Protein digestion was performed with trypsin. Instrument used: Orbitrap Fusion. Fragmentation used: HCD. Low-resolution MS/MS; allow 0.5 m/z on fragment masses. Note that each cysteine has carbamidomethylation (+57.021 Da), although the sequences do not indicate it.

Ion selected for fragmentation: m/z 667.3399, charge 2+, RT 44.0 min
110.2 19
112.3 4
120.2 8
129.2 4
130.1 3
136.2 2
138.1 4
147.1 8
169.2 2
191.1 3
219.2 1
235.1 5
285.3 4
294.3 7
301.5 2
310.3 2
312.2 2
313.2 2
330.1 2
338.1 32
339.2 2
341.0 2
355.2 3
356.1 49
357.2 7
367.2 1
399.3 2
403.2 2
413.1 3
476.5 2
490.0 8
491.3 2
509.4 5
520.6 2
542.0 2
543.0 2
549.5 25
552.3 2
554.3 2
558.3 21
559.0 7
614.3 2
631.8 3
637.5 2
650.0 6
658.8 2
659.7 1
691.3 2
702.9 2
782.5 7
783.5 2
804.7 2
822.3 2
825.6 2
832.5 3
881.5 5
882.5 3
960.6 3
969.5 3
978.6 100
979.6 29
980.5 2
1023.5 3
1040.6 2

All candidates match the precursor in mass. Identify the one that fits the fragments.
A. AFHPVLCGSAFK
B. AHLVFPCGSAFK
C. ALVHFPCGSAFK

A (AFHPVLCGSAFK). Looking at matched b and y ions, we get 17 for A, 10 for B and 10 for C.

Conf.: high
Marked peaks: 147.1 (y1), 294.3 (y2), 509.4 (y5), 782.5 (y7), 881.5 (y8), 978.6 (y9), 490.0 (y9^2), 558.3 (y10^2), 219.2 (b2), 356.1 (b3), 882.5 (b8), 969.5 (b9), 129.2 (y1-H2O), 960.6 (y9-H2O), 549.5 (y10-H2O^2), 338.1 (b3-H2O), 191.1 (a2), 637.5 (a6), 110.2 (imm. H), 120.2 (imm. F), 357.2 (b3 isotope), 783.5 (y7 isotope), 979.6 (y9 isotope)